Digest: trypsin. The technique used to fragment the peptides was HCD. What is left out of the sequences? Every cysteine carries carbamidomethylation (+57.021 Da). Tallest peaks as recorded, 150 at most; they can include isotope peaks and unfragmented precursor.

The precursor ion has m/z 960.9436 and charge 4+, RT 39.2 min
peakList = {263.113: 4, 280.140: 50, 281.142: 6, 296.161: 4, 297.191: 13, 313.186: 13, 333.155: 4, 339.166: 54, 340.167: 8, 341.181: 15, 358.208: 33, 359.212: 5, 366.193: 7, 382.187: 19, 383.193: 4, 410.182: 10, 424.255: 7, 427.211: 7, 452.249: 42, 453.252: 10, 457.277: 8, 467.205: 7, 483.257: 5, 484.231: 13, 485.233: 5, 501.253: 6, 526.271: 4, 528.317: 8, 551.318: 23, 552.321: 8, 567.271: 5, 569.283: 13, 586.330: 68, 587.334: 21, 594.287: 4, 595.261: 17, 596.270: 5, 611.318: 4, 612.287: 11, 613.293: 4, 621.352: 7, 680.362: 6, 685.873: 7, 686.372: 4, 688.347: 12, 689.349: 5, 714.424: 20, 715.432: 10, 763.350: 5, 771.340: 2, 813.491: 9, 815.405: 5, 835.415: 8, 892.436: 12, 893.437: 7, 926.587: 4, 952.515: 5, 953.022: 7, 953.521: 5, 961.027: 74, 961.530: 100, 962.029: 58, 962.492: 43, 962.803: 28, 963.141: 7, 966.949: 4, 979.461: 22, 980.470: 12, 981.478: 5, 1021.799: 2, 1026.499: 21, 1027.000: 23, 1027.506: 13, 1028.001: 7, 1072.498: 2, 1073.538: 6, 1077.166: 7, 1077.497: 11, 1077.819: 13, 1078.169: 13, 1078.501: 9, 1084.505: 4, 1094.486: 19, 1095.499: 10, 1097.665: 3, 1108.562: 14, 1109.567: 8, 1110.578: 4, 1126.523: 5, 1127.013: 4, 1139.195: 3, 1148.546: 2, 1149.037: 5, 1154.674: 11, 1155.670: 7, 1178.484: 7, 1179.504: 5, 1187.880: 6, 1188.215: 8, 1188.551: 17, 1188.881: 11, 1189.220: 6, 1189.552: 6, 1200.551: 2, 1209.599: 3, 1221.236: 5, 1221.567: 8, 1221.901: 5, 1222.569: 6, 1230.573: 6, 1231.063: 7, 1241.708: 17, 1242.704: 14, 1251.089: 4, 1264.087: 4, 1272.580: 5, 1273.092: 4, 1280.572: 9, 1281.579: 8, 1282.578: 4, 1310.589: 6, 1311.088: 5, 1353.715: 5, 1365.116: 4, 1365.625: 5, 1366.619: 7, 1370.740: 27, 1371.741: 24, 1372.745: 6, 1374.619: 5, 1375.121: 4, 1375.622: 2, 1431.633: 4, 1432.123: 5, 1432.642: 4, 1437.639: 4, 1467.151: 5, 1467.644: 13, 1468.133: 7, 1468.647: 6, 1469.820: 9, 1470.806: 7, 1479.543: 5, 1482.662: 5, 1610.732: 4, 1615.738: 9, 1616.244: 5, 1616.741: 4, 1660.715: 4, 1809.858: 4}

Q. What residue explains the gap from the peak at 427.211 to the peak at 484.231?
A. Gap 57.020: glycine (G), residue mass 57.021.

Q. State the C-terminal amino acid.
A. Lysine [K].

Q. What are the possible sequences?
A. (+43.01)-HVFGQPAKADQCYEDVRVSQTTWDSGFCAVNPK
How sure: very strong, 99%

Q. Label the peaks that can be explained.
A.
| m/z | ion |
|---|---|
| 358.21 | y3 +NPK |
| 457.28 | y4 +V |
| 528.32 | y5 +A |
| 688.35 | y6 +C |
| 835.42 | y7 +F |
| 892.44 | y8 +G |
| 979.46 | y9 +S |
| 1094.49 | y10 +D |
| 1280.57 | y11 +W |
| 1482.66 | y13 +TT |
| 1610.73 | y14 +Q |
| 1026.50 | y18^2+ |
| 1148.55 | y20^2+ +ED |
| 1467.15 | y25^2+ |
| 1077.17 | y28^3+ +PAK |
| 1187.88 | y31^3+ +FGQ |
| 280.14 | b2 +(+43.01)-HV |
| 427.21 | b3 +F |
| 484.23 | b4 +G |
| 612.29 | b5 +Q |
| 1072.50 | b18^2+ |
| 1230.57 | b21^2+ +SQT |
| 1431.63 | b24^2+ +TWD |
| 341.18 | y3-17 |
| 594.29 | b5-18 |
| 595.26 | b5-17 |
| 763.35 | b7-17 |
| 382.19 | b7-17^2+ |
| 1272.58 | b22-17^2+ |
| 1365.12 | b23-18^2+ |
| 297.19 | internal-PAK |
| 333.16 | internal-FGQ |
| 483.26 | internal-PAKAD |
| 611.32 | internal-PAKADQ |
| 281.14 | b2 iso1 |
| 359.21 | y3 iso1 |
| 485.23 | b4 iso1 |
| 613.29 | b5 iso1 |
| 689.35 | y6 iso1 |
| 893.44 | y8 iso1 |
| 980.47 | y9 iso1 |
| 981.48 | y9 iso2 |
| 1027.00 | y18^2+ iso1 |
| 1027.51 | y18^2+ iso2 |
| 1028.00 | y18^2+ iso3 |
| 1077.50 | y28^3+ iso1 |
| 1095.50 | y10 iso1 |
| 1149.04 | y20^2+ iso1 |
| 1188.22 | y31^3+ iso1 |
| 1188.55 | y31^3+ iso2 |
| 1188.88 | y31^3+ iso3 |
| 1273.09 | b22-17^2+ iso1 |
| 1281.58 | y11 iso1 |
| 1282.58 | y11 iso2 |
| 1365.63 | b23-18^2+ iso1 |
| 1432.12 | b24^2+ iso1 |
| 1467.64 | y25^2+ iso1 |

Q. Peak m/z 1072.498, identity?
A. The peak at m/z 1072.498 is b18^2+: the first 18 residues (HVFGQPAKADQCYEDVRV), charge 2+.

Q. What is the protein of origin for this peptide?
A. Coronin-1A (CORO1A, P31146), residues 13 to 45.

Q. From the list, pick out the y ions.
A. y3, y4, y5, y6, y7, y8, y9, y10, y11, y13, y14, y18, y20, y25, y28 and y31.